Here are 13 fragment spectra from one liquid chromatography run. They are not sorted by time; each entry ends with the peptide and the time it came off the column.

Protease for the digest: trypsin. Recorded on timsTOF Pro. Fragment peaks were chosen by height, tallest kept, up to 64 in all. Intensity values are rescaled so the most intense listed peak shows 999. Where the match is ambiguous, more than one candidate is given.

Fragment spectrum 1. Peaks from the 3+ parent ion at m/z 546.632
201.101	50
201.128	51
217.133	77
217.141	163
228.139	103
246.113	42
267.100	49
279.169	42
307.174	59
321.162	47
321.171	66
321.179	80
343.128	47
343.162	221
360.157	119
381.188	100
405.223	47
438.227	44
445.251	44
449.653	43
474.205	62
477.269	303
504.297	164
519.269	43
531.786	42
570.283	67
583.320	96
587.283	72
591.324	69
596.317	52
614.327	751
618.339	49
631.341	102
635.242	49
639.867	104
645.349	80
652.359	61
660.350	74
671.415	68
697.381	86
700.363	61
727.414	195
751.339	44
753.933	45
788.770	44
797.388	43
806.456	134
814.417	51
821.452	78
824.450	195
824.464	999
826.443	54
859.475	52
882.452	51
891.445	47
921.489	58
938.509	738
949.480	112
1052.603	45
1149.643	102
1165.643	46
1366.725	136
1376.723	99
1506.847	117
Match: MLDLNINPIHGVSSK
Estimated confidence: 99%
Peak labels:
y8: 824.464
y6: 614.327
y9: 938.509
y5: 477.269
internal DLN: 343.162
y7: 727.414
internal PIHGV: 504.297
a2: 217.141
y8-H2O: 806.456
b3: 360.157
y14: 1506.847
y12^2+: 639.867
y12-NH3^2+: 631.341
internal HGVS: 381.188
y13-NH3: 1376.723
y11^2+: 583.320
y13^2+: 697.381
y3: 321.179
b5: 587.283
internal PIHGVS: 591.324
b6: 700.363
y9-NH3: 921.489
y6-H2O: 596.317
b7: 814.417
internal PIHG: 405.223
y11: 1165.643
b7-NH3: 797.388
tR = 24.2 min

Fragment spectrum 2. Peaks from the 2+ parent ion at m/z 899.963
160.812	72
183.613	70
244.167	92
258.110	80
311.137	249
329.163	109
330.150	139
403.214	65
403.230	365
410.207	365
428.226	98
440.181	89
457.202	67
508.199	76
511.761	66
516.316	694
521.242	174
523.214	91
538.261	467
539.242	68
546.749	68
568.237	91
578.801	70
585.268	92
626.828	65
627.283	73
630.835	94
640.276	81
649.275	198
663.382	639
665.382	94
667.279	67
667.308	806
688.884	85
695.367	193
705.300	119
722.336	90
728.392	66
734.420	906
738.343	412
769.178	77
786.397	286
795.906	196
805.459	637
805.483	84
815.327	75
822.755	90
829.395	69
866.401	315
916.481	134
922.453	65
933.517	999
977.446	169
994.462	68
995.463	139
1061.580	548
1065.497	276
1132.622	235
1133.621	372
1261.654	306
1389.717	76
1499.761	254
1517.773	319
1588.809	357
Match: [-17.0265]-QVAQQEAQQAAFLVER
Estimated confidence: 99%
Peak labels:
y8: 933.517
y6: 734.420
b6: 667.308
y4: 516.316
y5: 663.382
y7: 805.459
y9: 1061.580
b5: 538.261
b7: 738.343
y3: 403.230
b4: 410.207
y14: 1588.809
y13: 1517.773
b8: 866.401
y11: 1261.654
y14-NH3^2+: 786.397
b10: 1065.497
y13-H2O: 1499.761
y10: 1132.622
y12^2+: 695.367
b5-NH3: 521.242
y8-NH3: 916.481
internal QE: 258.110
y12: 1389.717
b9: 994.462
internal AQQE: 457.202
tR = 27.7 min

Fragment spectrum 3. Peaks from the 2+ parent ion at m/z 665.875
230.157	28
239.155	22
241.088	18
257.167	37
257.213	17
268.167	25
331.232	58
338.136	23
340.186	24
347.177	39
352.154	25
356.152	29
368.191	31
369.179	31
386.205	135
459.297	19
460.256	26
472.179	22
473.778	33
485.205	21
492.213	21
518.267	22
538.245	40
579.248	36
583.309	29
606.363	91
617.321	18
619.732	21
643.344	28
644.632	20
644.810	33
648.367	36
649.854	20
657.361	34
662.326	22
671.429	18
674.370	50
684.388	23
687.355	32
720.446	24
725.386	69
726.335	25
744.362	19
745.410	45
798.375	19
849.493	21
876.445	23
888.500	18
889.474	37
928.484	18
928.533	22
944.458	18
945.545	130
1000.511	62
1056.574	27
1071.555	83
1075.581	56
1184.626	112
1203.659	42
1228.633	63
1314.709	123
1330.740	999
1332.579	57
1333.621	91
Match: KQEPEIFQAIK
Estimated confidence: 99%
Peak labels:
prec: 1330.740
b3: 386.205
y8: 945.545
b10: 1184.626
y5: 606.363
b9: 1071.555
b6: 725.386
b8: 1000.511
y3: 331.232
prec-NH3^2+: 657.361
b3-NH3: 369.179
b3-H2O: 368.191
y9-H2O: 1056.574
internal IFQA: 460.256
internal PEI: 340.186
b2-H2O: 239.155
y4: 459.297
tR = 18.1 min

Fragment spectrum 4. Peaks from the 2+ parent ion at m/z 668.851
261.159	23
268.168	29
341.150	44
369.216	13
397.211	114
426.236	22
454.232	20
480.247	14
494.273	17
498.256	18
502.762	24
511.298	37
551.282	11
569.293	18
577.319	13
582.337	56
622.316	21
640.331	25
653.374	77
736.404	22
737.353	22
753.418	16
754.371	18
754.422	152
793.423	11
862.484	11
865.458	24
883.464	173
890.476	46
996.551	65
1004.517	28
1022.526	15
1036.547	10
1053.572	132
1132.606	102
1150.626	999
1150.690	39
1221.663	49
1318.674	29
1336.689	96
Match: DAPGLETAALHNK
Estimated confidence: 99%
Peak labels:
y11: 1150.626
y8: 883.464
y7: 754.422
y10: 1053.572
internal PGLE: 397.211
y11-H2O: 1132.606
prec: 1336.689
y6: 653.374
y9: 996.551
y5: 582.337
y12: 1221.663
b4: 341.150
y4: 511.298
internal PGL: 268.168
y8-H2O: 865.458
y2: 261.159
y7-H2O: 736.404
b8-H2O: 737.353
a5: 426.236
b5: 454.232
internal PGLET: 498.256
internal PGLETA: 569.293
y4-NH3: 494.273
y10-NH3: 1036.547
tR = 13.9 min

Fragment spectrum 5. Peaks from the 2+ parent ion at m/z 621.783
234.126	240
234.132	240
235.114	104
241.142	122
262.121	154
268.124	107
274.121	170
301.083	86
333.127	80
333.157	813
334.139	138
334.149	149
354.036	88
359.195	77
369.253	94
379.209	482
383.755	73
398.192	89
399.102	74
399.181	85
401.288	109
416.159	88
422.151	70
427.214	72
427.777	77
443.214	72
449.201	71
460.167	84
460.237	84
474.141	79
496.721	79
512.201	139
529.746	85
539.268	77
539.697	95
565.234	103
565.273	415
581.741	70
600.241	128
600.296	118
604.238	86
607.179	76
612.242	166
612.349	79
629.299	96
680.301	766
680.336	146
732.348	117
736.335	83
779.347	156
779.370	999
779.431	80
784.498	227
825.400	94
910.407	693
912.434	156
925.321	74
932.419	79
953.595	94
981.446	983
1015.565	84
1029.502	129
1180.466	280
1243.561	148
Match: NFAMVDADFGR
Estimated confidence: 99%
Peak labels:
y7: 779.370
y9: 981.446
b3: 333.157
y6: 680.301
y8: 910.407
y3: 379.209
y5: 565.273
a2: 234.126
b2: 262.121
internal ADF: 334.139
tR = 24.4 min

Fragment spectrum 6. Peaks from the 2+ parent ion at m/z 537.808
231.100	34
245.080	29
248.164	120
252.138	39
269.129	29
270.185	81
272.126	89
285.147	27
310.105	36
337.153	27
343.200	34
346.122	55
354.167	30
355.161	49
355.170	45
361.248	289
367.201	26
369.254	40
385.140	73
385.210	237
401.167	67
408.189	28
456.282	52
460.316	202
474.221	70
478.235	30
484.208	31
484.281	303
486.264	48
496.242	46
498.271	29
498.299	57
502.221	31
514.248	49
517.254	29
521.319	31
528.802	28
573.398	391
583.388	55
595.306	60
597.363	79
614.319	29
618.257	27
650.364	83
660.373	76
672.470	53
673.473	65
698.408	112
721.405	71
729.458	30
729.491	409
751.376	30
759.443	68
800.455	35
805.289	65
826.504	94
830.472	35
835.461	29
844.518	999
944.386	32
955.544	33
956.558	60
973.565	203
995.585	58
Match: TEDGVLVLTK
Estimated confidence: 99%
Peak labels:
y8: 844.518
y7: 729.491
y5: 573.398
y3: 361.248
internal DGVL: 385.210
y9: 973.565
y4: 460.316
y2: 248.164
y8-H2O: 826.504
internal DGV: 272.126
internal GVL: 270.185
b4-H2O: 385.140
a5: 474.221
internal EDGV: 401.167
b3: 346.122
y6: 672.470
internal GVLV: 369.254
b2: 231.100
y9-H2O: 955.544
b5-H2O: 484.208
b5: 502.221
internal ED: 245.080
prec-H2O^2+: 528.802
tR = 19.1 min

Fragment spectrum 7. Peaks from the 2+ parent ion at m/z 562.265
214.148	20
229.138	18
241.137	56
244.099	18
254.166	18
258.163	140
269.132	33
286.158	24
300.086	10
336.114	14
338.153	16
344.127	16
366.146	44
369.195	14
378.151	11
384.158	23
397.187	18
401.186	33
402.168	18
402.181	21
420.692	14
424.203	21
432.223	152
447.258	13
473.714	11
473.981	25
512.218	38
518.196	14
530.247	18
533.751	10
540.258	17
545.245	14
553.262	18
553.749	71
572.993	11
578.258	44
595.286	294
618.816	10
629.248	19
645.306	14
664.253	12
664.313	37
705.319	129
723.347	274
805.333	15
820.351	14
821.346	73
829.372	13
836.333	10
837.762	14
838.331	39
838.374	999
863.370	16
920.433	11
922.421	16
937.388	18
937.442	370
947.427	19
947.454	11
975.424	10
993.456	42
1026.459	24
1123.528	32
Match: WVDQYGAER
Estimated confidence: 99%
Peak labels:
y7: 838.374
y8: 937.442
y5: 595.286
y6: 723.347
y4: 432.223
a2: 258.163
y7-NH3: 821.346
prec-NH3^2+: 553.749
y5-NH3: 578.258
b4-NH3: 512.218
b3: 401.186
prec: 1123.528
b2: 286.158
prec-H2O^2+: 553.262
tR = 13.6 min

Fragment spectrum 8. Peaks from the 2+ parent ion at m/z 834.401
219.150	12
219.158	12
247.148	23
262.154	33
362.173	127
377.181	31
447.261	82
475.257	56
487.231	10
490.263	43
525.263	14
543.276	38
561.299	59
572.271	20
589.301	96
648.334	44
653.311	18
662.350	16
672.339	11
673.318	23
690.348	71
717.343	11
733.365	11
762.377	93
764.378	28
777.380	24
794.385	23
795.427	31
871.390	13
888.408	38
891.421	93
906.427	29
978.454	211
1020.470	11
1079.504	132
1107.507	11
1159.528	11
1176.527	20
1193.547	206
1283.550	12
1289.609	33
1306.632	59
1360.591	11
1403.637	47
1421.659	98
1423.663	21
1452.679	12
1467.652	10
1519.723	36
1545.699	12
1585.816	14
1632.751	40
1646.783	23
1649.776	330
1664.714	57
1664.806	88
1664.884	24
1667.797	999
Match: FVDINTSENSALDSR
Estimated confidence: 99%
Peak labels:
prec: 1667.797
y9: 978.454
y11: 1193.547
y10: 1079.504
b3: 362.173
y13: 1421.659
b5: 589.301
y8: 891.421
y7: 762.377
a4: 447.261
b6: 690.348
y12: 1306.632
y5: 561.299
b4: 475.257
y13-H2O: 1403.637
y6: 648.334
y4: 490.263
b8-H2O: 888.408
y12-NH3: 1289.609
y2: 262.154
y3: 377.181
b8: 906.427
b7: 777.380
b6-NH3: 673.318
b2: 247.148
b5-NH3: 572.271
y11-NH3: 1176.527
a6: 662.350
a2: 219.150
b6-H2O: 672.339
b9: 1020.470
b10: 1107.507
tR = 19.9 min

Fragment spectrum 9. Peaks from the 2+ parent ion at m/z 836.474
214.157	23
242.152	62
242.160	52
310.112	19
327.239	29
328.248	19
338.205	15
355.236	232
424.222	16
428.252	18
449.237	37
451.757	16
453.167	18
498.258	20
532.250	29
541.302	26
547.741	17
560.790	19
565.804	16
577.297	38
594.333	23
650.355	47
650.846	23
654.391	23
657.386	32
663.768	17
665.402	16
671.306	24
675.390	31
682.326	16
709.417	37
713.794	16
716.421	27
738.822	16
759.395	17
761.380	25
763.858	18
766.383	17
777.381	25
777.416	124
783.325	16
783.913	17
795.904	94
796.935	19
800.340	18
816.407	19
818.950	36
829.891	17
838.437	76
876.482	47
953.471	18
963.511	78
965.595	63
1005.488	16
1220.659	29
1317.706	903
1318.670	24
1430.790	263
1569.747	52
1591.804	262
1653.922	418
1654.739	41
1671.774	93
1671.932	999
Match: QLLPGTVSVISQSSGAK
Estimated confidence: 99%
Peak labels:
prec: 1671.932
y14: 1317.706
y15: 1430.790
b3: 355.236
y8: 777.416
y10: 963.511
b2: 242.152
y9: 876.482
y14-H2O^2+: 650.355
y6: 577.297
y5: 449.237
a3: 327.239
y13: 1220.659
internal PGTVSV: 541.302
a2: 214.157
y14-NH3^2+: 650.846
internal VISQ: 428.252
y8-H2O: 759.395
b3-NH3: 338.205
tR = 23.4 min

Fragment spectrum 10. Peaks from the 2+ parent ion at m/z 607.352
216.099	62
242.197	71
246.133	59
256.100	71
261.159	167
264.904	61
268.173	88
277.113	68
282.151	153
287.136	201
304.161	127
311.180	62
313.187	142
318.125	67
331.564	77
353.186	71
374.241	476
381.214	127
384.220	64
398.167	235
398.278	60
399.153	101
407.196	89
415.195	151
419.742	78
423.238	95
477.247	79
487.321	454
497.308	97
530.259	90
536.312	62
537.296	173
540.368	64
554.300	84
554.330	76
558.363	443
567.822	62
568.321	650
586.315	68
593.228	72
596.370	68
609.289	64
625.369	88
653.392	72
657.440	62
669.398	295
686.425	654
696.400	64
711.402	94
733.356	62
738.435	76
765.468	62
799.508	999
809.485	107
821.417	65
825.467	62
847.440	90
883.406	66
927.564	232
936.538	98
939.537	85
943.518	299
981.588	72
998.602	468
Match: TNAQIQAILGGK
Estimated confidence: 99%
Peak labels:
y8: 799.508
y7: 686.425
y4: 374.241
y10: 998.602
y5: 487.321
y6: 558.363
y7-NH3: 669.398
b4-NH3: 398.167
y9: 927.564
b3: 287.136
y3: 261.159
b4: 415.195
internal AQI: 313.187
b2: 216.099
tR = 21.2 min

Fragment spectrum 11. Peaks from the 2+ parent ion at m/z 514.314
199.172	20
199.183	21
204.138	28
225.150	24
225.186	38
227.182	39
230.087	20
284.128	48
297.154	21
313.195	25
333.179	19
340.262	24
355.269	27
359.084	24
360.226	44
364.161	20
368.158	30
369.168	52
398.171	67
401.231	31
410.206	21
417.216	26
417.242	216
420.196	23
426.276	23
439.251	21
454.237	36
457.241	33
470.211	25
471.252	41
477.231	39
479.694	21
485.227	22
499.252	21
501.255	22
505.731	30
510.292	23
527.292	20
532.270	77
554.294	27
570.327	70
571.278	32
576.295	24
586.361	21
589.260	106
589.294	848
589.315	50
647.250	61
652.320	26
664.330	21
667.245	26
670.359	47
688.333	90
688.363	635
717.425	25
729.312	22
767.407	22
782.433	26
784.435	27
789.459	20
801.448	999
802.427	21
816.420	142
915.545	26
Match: LILVGDGGVGK
Estimated confidence: 99%
Peak labels:
y9: 801.448
y7: 589.294
y8: 688.363
y5: 417.242
y6: 532.270
y8-H2O: 670.359
y4: 360.226
y7-H2O: 571.278
y9^2+: 401.231
y2: 204.138
y9-NH3: 784.435
b3: 340.262
a2: 199.183
tR = 20.0 min

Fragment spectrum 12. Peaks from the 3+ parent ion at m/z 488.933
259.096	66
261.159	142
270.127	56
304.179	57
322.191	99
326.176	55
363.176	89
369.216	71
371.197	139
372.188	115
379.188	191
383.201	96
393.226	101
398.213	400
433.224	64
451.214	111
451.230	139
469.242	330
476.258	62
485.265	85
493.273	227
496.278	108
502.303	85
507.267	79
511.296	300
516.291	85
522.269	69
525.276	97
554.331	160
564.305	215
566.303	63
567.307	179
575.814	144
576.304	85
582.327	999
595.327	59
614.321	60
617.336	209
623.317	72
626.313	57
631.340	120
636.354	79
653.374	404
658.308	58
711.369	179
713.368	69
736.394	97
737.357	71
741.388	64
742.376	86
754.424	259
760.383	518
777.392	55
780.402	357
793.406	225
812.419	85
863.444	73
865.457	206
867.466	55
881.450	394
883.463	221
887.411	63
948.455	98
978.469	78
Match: KDAPGLETAALHNK
Estimated confidence: 99%
Peak labels:
b6: 582.327
y6: 653.374
y3: 398.213
b5: 469.242
y4: 511.296
y7: 754.424
b9: 883.463
b9-H2O: 865.457
y11-NH3^2+: 567.307
b7: 711.369
a6: 554.331
y11^2+: 575.814
y2: 261.159
b5-H2O: 451.230
internal AALH: 393.226
internal ALH: 322.191
b8: 812.419
y6-NH3: 636.354
b9-H2O^2+: 433.224
tR = 9.0 min

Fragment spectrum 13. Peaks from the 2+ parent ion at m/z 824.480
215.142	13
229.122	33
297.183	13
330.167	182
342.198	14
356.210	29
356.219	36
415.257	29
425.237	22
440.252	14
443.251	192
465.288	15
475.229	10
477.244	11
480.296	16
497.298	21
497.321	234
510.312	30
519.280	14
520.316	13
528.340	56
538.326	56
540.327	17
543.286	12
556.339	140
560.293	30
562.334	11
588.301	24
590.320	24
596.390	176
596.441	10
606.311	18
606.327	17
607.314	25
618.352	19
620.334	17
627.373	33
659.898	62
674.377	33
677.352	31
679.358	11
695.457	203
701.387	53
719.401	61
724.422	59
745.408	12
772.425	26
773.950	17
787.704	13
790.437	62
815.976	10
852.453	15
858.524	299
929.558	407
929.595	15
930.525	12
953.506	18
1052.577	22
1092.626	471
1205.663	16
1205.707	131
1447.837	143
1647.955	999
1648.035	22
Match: TVELLYAYVVPKPR
Estimated confidence: 99%
Peak labels:
prec: 1647.955
y9: 1092.626
y8: 929.558
y7: 858.524
y4: 497.321
y6: 695.457
b4: 443.251
b3: 330.167
y5: 596.390
y12: 1447.837
b5: 556.339
y10: 1205.707
b7: 790.437
y11^2+: 659.898
b6: 719.401
y12^2+: 724.422
b5-H2O: 538.326
a5: 528.340
b6-H2O: 701.387
internal ELL: 356.219
a4: 415.257
b7-H2O: 772.425
b4-H2O: 425.237
b9: 1052.577
b8: 953.506
y13^2+: 773.950
y4-NH3: 480.296
y8^2+: 465.288
internal ELLY: 519.280
prec-NH3^2+: 815.976
tR = 26.1 min